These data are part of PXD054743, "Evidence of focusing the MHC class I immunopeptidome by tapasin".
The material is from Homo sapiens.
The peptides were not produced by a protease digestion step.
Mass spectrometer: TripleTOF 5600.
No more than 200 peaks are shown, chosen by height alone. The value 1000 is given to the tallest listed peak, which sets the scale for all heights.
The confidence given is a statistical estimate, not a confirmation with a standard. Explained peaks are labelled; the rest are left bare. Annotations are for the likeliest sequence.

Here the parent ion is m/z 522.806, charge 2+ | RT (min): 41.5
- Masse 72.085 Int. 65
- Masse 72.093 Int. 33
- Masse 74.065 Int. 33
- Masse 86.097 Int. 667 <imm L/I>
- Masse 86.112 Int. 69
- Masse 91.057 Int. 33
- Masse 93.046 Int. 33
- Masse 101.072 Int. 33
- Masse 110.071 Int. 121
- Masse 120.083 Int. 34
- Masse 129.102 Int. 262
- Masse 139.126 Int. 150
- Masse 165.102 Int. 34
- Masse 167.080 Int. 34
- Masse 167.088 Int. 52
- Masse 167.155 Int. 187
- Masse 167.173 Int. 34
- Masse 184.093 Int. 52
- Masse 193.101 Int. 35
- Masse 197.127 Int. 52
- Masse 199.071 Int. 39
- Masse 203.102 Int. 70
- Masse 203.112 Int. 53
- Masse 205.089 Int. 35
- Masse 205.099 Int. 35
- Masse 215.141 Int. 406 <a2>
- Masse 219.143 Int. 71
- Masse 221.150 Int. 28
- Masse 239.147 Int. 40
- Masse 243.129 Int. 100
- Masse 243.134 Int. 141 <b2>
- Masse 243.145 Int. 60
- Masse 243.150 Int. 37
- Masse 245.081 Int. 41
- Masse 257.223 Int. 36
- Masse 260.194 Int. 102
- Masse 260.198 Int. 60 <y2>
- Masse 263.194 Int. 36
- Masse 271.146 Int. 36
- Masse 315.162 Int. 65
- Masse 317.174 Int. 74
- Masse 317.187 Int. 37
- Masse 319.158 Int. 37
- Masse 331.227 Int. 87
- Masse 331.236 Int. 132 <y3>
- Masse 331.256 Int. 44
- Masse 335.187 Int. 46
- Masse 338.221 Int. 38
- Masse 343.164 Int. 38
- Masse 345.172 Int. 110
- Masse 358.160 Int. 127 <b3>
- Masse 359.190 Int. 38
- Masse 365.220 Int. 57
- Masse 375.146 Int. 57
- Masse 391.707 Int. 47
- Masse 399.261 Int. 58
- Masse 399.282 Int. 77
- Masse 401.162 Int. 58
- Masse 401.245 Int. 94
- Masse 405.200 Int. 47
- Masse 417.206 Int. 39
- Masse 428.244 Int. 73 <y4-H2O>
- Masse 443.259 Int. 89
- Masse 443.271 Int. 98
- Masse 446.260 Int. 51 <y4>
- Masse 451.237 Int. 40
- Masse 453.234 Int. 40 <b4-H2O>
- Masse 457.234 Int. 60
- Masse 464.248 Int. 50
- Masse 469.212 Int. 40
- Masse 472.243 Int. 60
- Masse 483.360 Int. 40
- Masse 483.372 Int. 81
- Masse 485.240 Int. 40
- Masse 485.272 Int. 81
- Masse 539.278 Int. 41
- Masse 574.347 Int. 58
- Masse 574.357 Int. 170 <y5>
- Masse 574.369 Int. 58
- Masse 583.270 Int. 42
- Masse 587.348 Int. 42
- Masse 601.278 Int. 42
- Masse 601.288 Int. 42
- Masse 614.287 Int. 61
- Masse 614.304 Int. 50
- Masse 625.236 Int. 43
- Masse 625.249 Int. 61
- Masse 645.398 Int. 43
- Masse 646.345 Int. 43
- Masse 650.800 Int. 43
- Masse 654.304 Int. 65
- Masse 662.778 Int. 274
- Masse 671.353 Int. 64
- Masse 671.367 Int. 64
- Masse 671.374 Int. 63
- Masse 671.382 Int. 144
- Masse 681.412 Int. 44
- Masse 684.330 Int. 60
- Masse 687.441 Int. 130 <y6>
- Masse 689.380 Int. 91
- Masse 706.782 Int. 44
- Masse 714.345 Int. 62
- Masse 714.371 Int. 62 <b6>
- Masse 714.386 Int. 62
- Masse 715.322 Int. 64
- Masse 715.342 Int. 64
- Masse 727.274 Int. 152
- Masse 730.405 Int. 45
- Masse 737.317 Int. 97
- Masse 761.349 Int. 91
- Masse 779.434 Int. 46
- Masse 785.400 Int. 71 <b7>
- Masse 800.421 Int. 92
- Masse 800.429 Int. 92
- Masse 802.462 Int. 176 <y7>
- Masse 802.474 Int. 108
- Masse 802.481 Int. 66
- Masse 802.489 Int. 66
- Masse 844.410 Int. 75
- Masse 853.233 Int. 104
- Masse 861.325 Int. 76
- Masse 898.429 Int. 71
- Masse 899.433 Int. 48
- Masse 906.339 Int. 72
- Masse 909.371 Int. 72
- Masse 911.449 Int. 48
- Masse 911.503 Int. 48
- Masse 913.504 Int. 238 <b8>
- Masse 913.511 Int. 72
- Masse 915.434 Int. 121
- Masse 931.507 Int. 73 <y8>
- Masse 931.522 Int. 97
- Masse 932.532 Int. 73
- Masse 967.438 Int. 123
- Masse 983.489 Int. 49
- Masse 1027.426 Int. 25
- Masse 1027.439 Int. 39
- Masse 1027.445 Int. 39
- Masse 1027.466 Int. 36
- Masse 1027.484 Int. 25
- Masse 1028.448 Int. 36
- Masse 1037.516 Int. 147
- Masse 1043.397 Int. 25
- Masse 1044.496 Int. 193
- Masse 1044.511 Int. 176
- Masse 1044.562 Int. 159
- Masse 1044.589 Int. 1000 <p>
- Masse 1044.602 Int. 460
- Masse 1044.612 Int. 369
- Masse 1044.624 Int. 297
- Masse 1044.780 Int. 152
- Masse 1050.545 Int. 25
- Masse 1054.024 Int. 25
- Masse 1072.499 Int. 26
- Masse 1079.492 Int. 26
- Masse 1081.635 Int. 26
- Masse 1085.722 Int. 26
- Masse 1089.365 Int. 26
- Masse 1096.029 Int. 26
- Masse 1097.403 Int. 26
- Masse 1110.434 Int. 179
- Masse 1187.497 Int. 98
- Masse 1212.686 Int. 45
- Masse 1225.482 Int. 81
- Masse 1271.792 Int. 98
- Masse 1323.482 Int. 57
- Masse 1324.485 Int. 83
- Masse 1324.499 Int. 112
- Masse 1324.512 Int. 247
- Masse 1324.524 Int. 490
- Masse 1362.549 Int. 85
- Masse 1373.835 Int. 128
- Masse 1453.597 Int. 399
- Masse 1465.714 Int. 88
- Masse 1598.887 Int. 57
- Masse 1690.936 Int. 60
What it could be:
1. LEDLKDAKL (high, 99%)
Mods: none
Formula: C46H81N11O16
Share of listed intensity explained: 22%
Backbone bonds with an ion: 8 of 8
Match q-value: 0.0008
Protein: SWI/SNF-related matrix-associated actin-dependent regulator of chromatin subfamily A containing DEAD/H box 1 (SMARCAD1, Q9H4L7)
Residues: 154-162
Protein's organism: Homo sapiens
Measured neutral mass: 1043.597 Da